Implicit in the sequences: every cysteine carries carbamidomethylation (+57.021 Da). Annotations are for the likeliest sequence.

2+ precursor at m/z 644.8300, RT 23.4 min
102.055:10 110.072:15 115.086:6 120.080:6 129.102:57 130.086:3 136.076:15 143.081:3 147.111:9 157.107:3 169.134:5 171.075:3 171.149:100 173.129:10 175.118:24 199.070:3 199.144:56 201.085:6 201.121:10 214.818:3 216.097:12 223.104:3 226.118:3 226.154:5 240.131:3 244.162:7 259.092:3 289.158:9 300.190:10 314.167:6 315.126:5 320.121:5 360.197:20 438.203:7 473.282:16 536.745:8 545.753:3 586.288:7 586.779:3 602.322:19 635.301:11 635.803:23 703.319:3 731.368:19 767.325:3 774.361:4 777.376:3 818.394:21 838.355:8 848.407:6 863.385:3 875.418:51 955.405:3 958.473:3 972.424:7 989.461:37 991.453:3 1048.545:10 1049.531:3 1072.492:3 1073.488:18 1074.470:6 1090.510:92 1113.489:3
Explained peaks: 175.118 is y1 +R; 289.158 is y2 +N; 360.197 is y3 +A; 473.282 is y4 +I; 602.322 is y5 +E; 731.368 is y6 +E; 818.394 is y7 +S; 875.418 is y8 +G; 989.461 is y9 +N; 1090.510 is y10 +T; 545.753 is y10++; 199.144 is b2 +VV; 300.190 is b3 +T; 157.107 is y1-H2O; 972.424 is y9-NH3; 1072.492 is y10-H2O; 1073.488 is y10-NH3; 586.288 is y11-H2O++; 586.779 is y11-NH3++; 171.149 is a2; 173.129 is internal VT-CO; 201.121 is internal VT; 216.097 is internal TN; 259.092 is internal EE; 314.167 is internal EIA; 102.055 is imm. E
Interpretation: VVTNGSEEIANR
Probability: 99%
Formula: C52H89N17O21
Calculated monoisotopic mass: 1287.6419 Da
Error: +2.8 ppm

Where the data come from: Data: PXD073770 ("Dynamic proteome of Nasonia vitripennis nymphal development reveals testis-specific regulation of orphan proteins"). The sample was taken from Nasonia vitripennis. Enzymatic digestion was performed using trypsin. The instrument used was Q Exactive HF.